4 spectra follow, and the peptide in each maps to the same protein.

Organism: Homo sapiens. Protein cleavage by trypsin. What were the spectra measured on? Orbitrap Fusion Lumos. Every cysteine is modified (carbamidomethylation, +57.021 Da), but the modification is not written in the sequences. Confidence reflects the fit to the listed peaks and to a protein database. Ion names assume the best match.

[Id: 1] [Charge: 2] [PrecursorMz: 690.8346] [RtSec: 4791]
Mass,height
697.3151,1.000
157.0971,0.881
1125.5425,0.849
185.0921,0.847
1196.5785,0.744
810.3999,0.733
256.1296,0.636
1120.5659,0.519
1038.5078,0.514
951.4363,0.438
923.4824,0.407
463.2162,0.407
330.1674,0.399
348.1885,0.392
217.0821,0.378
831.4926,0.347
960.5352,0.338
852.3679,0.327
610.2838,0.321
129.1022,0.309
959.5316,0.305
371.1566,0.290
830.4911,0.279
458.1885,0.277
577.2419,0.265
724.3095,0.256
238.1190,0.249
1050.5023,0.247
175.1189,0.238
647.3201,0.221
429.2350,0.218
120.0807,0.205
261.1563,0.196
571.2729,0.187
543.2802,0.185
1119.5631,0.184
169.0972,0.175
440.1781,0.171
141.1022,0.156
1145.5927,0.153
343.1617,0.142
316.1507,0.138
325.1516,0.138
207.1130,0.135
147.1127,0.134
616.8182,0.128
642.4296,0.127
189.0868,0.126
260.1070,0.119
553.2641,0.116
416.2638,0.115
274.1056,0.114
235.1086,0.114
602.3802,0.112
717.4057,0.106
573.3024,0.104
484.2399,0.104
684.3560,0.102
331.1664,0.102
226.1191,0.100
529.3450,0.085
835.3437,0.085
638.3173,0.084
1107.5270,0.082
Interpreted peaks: 120.0807 imm(F), 129.1022 y1-18, 141.1022 internal PA-28, 147.1127 y1, 157.0971 a2, 169.0972 internal PA, 185.0921 b2, 207.1130 internal SF-28, 235.1086 internal SF, 238.1190 b3-18, 256.1296 b3, 261.1563 y2, 274.1056 internal ASD, 316.1507 internal SDL, 325.1516 b4-18, 343.1617 b4, 348.1885 y3, 371.1566 internal PASD, 429.2350 internal SDLL, 440.1781 b5-18, 458.1885 b5, 463.2162 y4, 484.2399 internal PASDL, 543.2802 a6, 553.2641 b6-18, 571.2729 b6, 610.2838 y5, 638.3173 y12-18(2+), 647.3201 y12(2+), 684.3560 b7, 697.3151 y6, 810.3999 y7, 923.4824 y8, 1038.5078 y9, 1107.5270 y10-18, 1125.5425 y10, 1196.5785 y11
Top hit: SPASDLLSFDSNK (confidence 99%)
Another precursor seems to contribute: VCCEGMLIQLR, charge 2, m/z 689.83; its peaks: 175.1189 y1, 260.1070 b2, 416.2638 y3, 529.3450 y4, 642.4296 y5, 830.4911 y7, 959.5316 y8, 1119.5631 y9

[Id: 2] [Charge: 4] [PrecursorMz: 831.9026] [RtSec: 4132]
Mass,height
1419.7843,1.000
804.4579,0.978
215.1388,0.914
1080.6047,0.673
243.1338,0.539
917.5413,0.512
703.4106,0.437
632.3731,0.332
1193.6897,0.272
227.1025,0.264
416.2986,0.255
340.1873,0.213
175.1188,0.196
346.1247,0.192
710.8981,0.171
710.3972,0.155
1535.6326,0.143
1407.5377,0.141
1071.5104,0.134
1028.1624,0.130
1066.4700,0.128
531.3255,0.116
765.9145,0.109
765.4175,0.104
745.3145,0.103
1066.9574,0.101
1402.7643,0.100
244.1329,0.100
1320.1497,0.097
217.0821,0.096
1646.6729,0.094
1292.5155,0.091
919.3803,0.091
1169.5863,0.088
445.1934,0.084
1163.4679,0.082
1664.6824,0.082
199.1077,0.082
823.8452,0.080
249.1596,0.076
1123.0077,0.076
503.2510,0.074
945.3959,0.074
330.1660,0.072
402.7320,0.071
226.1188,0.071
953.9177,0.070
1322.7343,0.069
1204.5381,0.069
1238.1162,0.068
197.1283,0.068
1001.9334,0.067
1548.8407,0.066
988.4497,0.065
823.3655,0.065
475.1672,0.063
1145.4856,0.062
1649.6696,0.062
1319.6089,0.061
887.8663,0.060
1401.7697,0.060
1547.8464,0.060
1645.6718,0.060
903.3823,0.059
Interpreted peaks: 175.1188 y1, 199.1077 internal PE-28, 215.1388 a2, 217.0821 internal ES, 226.1188 internal QP, 227.1025 internal PE, 243.1338 b2, 330.1660 b3, 340.1873 internal PEI, 346.1247 internal ESE, 402.7320 y7(2+), 416.2986 y3, 445.1934 internal SEEV, 475.1672 internal ESEE, 503.2510 internal PEIY, 531.3255 y4, 632.3731 y5, 703.4106 y6, 710.3972 y12(2+), 710.8981 y12(2+) M+1, 765.4175 y13-18(2+), 765.9145 y13-17(2+), 804.4579 y7, 917.5413 y8, 1001.9334 b17(2+), 1028.1624 y26(3+), 1066.4700 b18(2+), 1080.6047 y9, 1123.0077 b19(2+), 1169.5863 y20(2+), 1193.6897 y10, 1204.5381 b20(2+), 1238.1162 y21(2+), 1322.7343 y11, 1401.7697 y12-18, 1402.7643 y12-17, 1419.7843 y12, 1547.8464 y13, 1548.8407 y13 M+1, 1649.6696 b14
Top hit: IESEEVYHGTMEEDKQPEIYLTATDLKR (confidence 99%)

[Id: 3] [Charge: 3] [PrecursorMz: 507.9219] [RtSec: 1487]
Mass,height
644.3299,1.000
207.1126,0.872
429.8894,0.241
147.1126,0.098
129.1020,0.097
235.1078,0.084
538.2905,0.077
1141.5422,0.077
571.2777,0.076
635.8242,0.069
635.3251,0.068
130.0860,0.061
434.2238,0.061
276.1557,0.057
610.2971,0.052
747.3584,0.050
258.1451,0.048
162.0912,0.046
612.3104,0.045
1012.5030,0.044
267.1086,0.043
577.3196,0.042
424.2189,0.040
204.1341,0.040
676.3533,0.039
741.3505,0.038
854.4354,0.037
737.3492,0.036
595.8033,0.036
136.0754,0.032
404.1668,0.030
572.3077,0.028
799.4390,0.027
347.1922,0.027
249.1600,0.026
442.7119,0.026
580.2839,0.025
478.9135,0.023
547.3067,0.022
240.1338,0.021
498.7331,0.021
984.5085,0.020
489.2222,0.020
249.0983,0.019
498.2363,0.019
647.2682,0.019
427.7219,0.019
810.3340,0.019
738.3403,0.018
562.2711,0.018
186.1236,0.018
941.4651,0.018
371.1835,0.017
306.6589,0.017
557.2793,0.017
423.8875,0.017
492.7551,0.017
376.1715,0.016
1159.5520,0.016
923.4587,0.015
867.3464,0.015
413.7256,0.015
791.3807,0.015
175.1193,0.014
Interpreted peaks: 129.1020 y1-18, 130.0860 y1-17, 147.1126 y1, 207.1126 a2, 235.1078 b2, 258.1451 y2-18, 276.1557 y2, 347.1922 y3, 429.8894 y11(3+), 434.2238 y4, 478.9135 y12(3+), 538.2905 y9(2+), 547.3067 y5, 595.8033 y10(2+), 612.3104 internal PDRKD, 635.3251 y11-18(2+), 635.8242 y11-18(2+) M+1, 644.3299 y11(2+), 676.3533 y6, 741.3505 internal PDRKDE, 791.3807 y7
Top hit: SFPDRKDEISAEK (confidence 99%)

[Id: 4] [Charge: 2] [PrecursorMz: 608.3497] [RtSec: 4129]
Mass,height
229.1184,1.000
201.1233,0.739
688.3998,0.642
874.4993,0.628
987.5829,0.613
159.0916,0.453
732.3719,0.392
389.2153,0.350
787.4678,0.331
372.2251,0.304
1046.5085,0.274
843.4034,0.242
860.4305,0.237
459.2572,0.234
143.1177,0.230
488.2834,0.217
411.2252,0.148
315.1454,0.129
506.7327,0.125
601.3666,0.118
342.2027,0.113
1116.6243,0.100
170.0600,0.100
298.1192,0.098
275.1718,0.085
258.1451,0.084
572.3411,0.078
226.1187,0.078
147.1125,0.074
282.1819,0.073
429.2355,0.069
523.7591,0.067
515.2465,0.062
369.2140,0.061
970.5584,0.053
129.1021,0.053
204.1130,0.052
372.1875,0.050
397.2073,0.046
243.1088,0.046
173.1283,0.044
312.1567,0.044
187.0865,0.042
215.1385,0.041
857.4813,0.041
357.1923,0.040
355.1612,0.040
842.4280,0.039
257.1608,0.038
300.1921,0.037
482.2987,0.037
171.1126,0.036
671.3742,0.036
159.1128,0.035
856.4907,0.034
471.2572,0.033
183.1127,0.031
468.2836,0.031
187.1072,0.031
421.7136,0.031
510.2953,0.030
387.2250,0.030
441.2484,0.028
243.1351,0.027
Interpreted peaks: 129.1021 y1-18, 147.1125 y1, 159.1128 internal SV-28, 187.1072 internal SV, 201.1233 a2, 215.1385 internal EL-28, 229.1184 b2, 243.1088 internal NQ, 243.1351 internal EL, 257.1608 y2-18, 258.1451 y2-17, 275.1718 y2, 282.1819 internal LSV-18, 300.1921 internal LSV, 342.2027 b3, 372.1875 y3-17, 387.2250 internal LSVS, 389.2153 y3, 411.2252 b4-18, 429.2355 b4, 471.2572 y4-17, 488.2834 y4, 510.2953 b5-18, 601.3666 y5, 671.3742 y6-17, 688.3998 y6, 787.4678 y7, 856.4907 y8-18, 857.4813 y8-17, 874.4993 y8, 970.5584 y9-17, 987.5829 y9, 1116.6243 y10
Top hit: VELSVSLVNQK (confidence 99%)
Another precursor seems to contribute: GIWQCLSPQK, charge 2, m/z 608.81; its peaks: 171.1126 b2, 357.1923 b3, 372.2251 y3, 459.2572 y4, 572.3411 y5, 732.3719 y6, 860.4305 y7, 1046.5085 y8

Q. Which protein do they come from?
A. Interphotoreceptor matrix proteoglycan 1 (IMPG1, Q17R60).

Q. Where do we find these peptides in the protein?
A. SFPDRKDEISAEK (162-174), VELSVSLVNQK (236-246), SPASDLLSFDSNK (317-329), IESEEVYHGTMEEDKQPEIYLTATDLKR (330-357).

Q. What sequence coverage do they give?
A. 65 of 797 residues (8%).